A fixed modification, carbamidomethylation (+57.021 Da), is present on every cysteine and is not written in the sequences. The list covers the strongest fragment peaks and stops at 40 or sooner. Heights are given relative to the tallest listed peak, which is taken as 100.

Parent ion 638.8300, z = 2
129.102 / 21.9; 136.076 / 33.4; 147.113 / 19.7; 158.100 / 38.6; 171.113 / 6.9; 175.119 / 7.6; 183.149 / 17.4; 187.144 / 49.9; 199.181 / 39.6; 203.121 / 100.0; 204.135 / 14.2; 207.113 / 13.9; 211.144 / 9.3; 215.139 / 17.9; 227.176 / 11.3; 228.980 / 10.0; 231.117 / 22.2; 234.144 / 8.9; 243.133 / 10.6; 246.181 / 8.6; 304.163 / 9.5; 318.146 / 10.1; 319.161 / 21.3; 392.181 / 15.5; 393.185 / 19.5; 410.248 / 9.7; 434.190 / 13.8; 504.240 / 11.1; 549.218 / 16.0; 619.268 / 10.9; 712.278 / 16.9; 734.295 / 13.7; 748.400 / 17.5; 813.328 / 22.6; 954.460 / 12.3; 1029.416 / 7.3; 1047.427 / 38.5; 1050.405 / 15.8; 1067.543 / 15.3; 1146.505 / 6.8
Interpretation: LGSDGVGAASAIMK
Estimated confidence: 60%
Peaks accounted for:
147.113 y1 +K
748.400 y8
171.113 b2 +LG
129.102 y1-H2O

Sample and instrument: Conditions of this sample: organism: Metallosphaera javensis and Candidatus Micrarchaeota ARM-1; material: whole cells; treatment: co-culture with symbiont ARM-1. Proteins were subjected to digestion with trypsin. Spectra were recorded on Orbitrap Exploris 480 using HCD fragmentation.